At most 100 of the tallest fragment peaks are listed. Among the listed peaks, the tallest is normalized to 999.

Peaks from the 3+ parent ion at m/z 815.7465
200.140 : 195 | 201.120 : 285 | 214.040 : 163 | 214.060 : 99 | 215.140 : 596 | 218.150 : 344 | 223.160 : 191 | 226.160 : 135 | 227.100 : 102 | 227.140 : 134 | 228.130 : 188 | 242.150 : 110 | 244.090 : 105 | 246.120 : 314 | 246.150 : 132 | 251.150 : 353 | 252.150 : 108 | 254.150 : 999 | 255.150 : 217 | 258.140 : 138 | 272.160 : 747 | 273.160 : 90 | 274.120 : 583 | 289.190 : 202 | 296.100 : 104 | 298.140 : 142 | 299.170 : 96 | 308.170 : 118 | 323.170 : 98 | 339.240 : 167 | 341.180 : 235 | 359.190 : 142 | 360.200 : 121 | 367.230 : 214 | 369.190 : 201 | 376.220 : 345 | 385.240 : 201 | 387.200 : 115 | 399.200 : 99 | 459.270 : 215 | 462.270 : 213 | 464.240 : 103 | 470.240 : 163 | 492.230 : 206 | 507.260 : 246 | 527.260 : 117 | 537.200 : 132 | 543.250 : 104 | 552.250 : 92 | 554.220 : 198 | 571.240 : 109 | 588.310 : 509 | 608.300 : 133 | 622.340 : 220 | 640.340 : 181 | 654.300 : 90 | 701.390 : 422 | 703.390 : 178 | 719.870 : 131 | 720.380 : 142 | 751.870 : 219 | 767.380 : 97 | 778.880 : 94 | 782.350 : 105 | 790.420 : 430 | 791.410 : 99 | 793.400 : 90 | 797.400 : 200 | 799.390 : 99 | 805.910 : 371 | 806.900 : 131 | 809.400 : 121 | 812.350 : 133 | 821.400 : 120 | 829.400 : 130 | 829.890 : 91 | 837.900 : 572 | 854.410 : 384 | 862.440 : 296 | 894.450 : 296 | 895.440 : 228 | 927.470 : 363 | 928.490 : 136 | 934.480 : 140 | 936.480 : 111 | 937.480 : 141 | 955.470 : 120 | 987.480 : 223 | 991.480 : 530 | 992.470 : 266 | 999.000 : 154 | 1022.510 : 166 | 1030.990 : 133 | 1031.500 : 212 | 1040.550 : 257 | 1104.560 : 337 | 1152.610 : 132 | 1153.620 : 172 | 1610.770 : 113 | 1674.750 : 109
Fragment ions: y2 +AK (218.150) | y3 +A (289.190) | y4 +S (376.220) | y5 +M (507.260) | y6 +M(+15.99) (654.300) | y7 +I (767.380) | y8 +S (854.410) | y9 +H (991.480) | y10 +L (1104.560) | y14 2+ (751.870) | y15 2+ +D (809.400) | y16 2+ +G (837.900) | y17 2+ +I (894.450) | y18 2+ +W (987.480) | y19 2+ +S (1030.990) | b3 +GLT (272.160) | b4 +L (385.240) | y2-H2O (200.140) | y2-NH3 (201.120) | y4-NH3 (359.190) | y9-CH4SO (927.470) | y10-CH4SO (1040.550) | y16-NH3 2+ (829.400) | y17-CH4SO 2+ (862.440) | y19-CH4SO 2+ (999.000) | b3-H2O (254.150) | b4-H2O (367.230) | b6-H2O (640.340) | int(LSW-H2O) (369.190) | int(LSW) (387.200) | int(GNNI) (399.200) | y19 2+ iso1 (1031.500)
Top candidate: GLTLSWIGDGNNILHSIM(+15.99)MSAAK (0.95)
Explained intensity: 43%
Bonds covered: 16 of 22
Residues whose order the peaks leave open: G1-T3, G10-I13, A22-K23

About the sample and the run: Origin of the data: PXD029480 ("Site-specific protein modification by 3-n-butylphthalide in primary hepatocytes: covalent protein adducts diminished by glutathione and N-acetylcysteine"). The origin of the sample is Rattus norvegicus. Protease: trypsin. Instrument for these spectra: Q Exactive HF-X.